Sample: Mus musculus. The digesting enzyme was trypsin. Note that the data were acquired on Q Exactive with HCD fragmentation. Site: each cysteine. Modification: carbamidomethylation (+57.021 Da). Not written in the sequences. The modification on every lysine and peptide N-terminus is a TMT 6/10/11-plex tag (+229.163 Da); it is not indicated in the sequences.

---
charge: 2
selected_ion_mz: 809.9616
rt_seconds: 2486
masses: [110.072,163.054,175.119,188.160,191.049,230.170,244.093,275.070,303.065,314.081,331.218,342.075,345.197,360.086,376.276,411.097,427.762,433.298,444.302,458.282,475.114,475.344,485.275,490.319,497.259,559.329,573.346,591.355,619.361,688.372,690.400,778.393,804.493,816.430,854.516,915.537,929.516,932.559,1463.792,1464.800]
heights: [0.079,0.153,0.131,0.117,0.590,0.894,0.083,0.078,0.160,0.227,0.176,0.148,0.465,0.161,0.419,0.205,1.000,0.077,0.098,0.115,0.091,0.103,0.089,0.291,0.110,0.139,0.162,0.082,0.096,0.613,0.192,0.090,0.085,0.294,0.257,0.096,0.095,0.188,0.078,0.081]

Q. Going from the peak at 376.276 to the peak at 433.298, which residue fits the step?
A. The two peaks differ by 57.022; this matches glycine (G), residue mass 57.021.

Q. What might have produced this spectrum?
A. DLTEQIAEGGK 90%

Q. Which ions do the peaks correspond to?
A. intact tag (230.170); internal-EGG (244.093); b1 (345.197); y1 (376.276); y2 (433.298); b2 (458.282); y3 (490.319); b3 (559.329); y4 (619.361); b4 (688.372); y5 (690.400); b5 (816.430); b6 (929.516)

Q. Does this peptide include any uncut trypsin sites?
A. Zero.